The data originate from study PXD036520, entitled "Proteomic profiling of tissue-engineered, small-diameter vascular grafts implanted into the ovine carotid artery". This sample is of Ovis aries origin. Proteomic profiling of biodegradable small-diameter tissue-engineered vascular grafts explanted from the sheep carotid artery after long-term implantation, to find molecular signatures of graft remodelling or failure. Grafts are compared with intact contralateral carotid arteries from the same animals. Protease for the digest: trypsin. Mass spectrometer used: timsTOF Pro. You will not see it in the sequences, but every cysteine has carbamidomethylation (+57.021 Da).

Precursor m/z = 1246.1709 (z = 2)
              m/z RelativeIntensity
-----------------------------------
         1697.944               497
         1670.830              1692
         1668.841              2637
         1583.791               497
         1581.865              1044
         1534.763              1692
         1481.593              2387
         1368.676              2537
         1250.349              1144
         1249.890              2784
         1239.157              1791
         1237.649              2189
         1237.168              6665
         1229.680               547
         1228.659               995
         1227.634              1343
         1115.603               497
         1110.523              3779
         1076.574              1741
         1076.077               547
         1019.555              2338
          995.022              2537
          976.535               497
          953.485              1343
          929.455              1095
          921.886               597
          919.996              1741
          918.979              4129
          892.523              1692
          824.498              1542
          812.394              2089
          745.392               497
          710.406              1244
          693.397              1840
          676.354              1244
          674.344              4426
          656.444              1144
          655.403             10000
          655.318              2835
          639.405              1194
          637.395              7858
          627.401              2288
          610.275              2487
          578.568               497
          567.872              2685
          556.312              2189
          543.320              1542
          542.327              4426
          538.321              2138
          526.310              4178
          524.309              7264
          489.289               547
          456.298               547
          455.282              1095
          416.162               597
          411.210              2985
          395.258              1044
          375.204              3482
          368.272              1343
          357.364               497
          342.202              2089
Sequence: VLELSIPASPEQIQQLAGEIAER - 90%
Modifications: none | Elemental formula: C109H183N29O37 | Calculated mass: 2490.3330 Da | Precursor error: -2.3 ppm | Matched intensity: 44% | Cleavages seen: 8 of 22 | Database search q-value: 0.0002
Peak labels: b3 342.202 | y3 375.204 | b4 455.282 | b5-H2O 524.309 | b5 542.327 | b6-H2O 637.395 | b6 655.403 | y6 674.344 | y7 745.392 | b9-H2O 892.523 | y17 2+ 918.979 | parent-H2O 2+ 1237.168 | parent-NH3 2+ 1237.649 | y15 1668.841